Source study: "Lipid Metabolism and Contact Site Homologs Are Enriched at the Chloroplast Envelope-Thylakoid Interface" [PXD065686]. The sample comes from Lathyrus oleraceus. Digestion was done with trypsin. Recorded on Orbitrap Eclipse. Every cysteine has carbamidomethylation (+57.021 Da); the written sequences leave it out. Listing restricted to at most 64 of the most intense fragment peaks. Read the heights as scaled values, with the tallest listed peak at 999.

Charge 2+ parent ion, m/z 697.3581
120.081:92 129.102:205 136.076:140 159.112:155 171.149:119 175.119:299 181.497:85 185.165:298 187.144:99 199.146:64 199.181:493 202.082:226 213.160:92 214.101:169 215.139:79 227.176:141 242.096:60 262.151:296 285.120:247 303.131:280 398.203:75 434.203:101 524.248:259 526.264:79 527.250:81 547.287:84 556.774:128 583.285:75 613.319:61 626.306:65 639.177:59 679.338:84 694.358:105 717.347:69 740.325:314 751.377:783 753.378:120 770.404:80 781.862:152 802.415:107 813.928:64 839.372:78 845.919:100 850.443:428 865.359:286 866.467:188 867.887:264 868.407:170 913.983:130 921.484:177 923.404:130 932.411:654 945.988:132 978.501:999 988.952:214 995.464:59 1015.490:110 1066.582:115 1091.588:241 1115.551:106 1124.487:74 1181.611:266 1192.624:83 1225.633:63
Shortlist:
  SNTLGAVGFLGDSR [0.99]
PTMs: none; Calculated mass: 1392.6997 Da; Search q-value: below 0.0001; Protein match: DNA-binding protein SMUBP-2 (KIW84_063217, A0A9D4WAK4); Observed mass: 1392.702 Da
Fragment ions:
120.081 92 immonium F
129.102 205 n/a
136.076 140 n/a
159.112 155 n/a
171.149 119 n/a
175.119 299 y1
181.497 85 n/a
185.165 298 n/a
187.144 99 int TL-CO
199.146 64 n/a
199.181 493 n/a
202.082 226 b2
213.160 92 n/a
214.101 169 n/a
215.139 79 int TL
227.176 141 n/a
242.096 60 n/a
262.151 296 y2
285.120 247 b3-H2O
303.131 280 b3
398.203 75 b4-H2O
434.203 101 y4
524.248 259 n/a
526.264 79 b6-H2O
527.250 81 b6-NH3
547.287 84 y5
556.774 128 n/a
583.285 75 n/a
613.319 61 n/a
626.306 65 b7-NH3
639.177 59 n/a
679.338 84 n/a
694.358 105 y6
717.347 69 n/a
740.325 314 n/a
751.377 783 y7
753.378 120 n/a
770.404 80 n/a
781.862 152 n/a
802.415 107 n/a
813.928 64 n/a
839.372 78 n/a
845.919 100 n/a
850.443 428 y8
865.359 286 n/a
866.467 188 n/a
867.887 264 n/a
868.407 170 n/a
913.983 130 n/a
921.484 177 y9
923.404 130 n/a
932.411 654 n/a
945.988 132 n/a
978.501 999 y10
988.952 214 n/a
995.464 59 n/a
1015.490 110 n/a
1066.582 115 n/a
1091.588 241 y11
1115.551 106 b12-NH3
1124.487 74 n/a
1181.611 266 n/a
1192.624 83 y12
1225.633 63 n/a
Apparently also in the isolation window: VIDSLINYETVK (2+), giving 213.160 = b2; 753.378 = y6; 866.467 = y7; 1066.582 = y9; 1181.611 = y10